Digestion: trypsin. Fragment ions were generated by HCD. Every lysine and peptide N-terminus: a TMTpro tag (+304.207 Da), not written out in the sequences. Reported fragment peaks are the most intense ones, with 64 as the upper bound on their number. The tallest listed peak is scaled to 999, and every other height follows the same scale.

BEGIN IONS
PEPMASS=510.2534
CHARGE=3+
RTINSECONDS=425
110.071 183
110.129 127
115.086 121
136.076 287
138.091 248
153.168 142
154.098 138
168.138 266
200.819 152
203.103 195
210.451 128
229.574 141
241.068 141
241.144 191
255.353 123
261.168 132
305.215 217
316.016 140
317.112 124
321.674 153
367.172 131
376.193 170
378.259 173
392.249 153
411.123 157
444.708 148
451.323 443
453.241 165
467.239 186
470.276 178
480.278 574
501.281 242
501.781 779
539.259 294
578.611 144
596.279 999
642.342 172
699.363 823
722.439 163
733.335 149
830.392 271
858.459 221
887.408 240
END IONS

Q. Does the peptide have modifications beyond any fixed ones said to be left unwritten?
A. No modifications to list.

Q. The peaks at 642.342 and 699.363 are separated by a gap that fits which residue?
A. A residue mass of 57.021, that of glycine (G), matches the observed gap of 57.021.

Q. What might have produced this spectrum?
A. SSYGPHGYGSGR
Reliability: 99%
Other candidates: n/a

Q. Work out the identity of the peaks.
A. immonium H at 110.071, immonium Y at 136.076, tag ion at 305.215, y7^2 at 367.172, y4 at 376.193, b1 at 392.249, b6^2 at 467.239, y5 at 539.259, y6 at 596.279, b3 at 642.342, b4 at 699.363, y7 at 733.335, y8 at 830.392, y9 at 887.408

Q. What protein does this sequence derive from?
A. Hornerin (HRNR, Q86YZ3, Homo sapiens), residues 556 to 567.